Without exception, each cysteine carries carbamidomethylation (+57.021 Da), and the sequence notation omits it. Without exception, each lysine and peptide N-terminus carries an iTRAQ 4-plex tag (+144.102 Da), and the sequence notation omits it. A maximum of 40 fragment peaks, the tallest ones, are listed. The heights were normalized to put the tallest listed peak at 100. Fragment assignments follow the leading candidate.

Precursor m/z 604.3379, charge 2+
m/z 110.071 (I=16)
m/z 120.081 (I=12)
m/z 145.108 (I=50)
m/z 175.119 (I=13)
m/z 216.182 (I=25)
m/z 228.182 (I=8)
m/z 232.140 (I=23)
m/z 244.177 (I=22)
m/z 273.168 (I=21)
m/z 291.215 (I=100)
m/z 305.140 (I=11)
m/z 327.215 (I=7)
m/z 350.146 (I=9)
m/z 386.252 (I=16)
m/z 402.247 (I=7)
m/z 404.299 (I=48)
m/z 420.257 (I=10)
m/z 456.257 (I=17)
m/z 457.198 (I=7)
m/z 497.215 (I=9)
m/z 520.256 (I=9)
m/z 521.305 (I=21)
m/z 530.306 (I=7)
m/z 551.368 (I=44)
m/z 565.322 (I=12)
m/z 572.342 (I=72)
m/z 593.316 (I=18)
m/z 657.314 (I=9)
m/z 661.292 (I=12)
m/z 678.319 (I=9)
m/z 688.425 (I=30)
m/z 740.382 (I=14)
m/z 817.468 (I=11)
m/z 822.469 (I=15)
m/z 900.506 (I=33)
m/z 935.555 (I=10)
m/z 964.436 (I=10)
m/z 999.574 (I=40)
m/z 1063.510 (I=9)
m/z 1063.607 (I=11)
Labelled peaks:
- imm(H), 110.071
- imm(F), 120.081
- tag ion, 145.108
- a(1), 216.182
- b(1), 244.177
- y(1), 291.215
- b(2)-CH4SO, 327.215
- y(2), 404.299
- b(3)-CH4SO, 456.257
- b(3), 520.256
- y(3), 551.368
- precursor-CH4SO++, 572.342
- b(4)-CH4SO, 593.316
- b(4), 657.314
- y(4), 688.425
- b(5)-CH4SO, 740.382
- y(5), 817.468
- y(6)-CH4SO, 900.506
Suggested sequence: VM[+15.9949]EHFIK, very high
Chemical formula: C50[13C]6H90N12[15N]2O13S
Precursor error: -5.1 ppm
Explained intensity: 65%
Bonds covered: 6 of 6
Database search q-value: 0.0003
Organism: Mus musculus

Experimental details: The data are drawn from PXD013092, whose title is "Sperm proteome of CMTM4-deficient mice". Material from Mus musculus was analysed. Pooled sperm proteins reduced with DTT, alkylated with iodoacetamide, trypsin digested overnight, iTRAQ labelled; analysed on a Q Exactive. Experimental condition: material: sperm; itraq mix: Cmtm4 knockout and wild type. The peptides result from digestion with trypsin. Analysis was carried out on Q Exactive.